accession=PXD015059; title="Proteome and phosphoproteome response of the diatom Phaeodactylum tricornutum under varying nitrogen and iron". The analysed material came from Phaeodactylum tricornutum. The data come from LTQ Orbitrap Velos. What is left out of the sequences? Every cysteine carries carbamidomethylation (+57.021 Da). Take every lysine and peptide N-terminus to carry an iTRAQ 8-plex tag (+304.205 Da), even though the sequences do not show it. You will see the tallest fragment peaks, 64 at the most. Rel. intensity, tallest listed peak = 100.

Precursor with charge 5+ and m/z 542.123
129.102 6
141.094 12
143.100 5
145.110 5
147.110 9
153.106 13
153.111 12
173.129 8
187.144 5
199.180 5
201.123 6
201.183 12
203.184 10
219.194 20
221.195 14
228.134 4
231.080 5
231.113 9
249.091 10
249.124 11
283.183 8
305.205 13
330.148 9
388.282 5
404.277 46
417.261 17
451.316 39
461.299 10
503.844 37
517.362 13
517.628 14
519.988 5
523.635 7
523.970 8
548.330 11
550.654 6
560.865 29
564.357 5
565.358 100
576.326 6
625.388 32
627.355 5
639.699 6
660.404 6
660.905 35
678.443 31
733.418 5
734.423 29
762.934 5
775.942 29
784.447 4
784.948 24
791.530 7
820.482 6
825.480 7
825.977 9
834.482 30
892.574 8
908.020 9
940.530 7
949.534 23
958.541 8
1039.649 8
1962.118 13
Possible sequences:
#1 VIGKNEAM[Oxidation]TVFTLLNK	99%
Theoretical neutral mass: 2705.5918 Da
Bond coverage: 14 of 15
Precursor neutral mass: 2705.579 Da
Annotated peaks:
m/z 173.13: internal-TV-28
m/z 201.12: internal-TV
m/z 228.13: internal-LN
m/z 231.08: internal-M[Oxidation]T-18
m/z 231.11: internal-FT-18
m/z 249.09: internal-M[Oxidation]T
m/z 249.12: internal-FT
m/z 283.18: y2(2+)
m/z 404.28: b1
m/z 451.32: y1
m/z 503.84: b4(2+)
m/z 517.36: b2
m/z 548.33: y2-17
m/z 560.87: b5(2+)
m/z 565.36: y2
m/z 625.39: b6(2+)
m/z 660.91: b7(2+)
m/z 678.44: y3
m/z 733.42: internal-GKNE
m/z 734.42: b8(2+)
m/z 775.94: b9-18(2+)
m/z 784.95: b9(2+)
m/z 791.53: y4
m/z 825.48: b10-18(2+)
m/z 825.98: b10-17(2+)
m/z 834.48: b10(2+)
m/z 892.57: y5
m/z 908.02: b11(2+)
m/z 949.53: b12-18(2+)
m/z 958.54: b12(2+)
m/z 1039.65: y6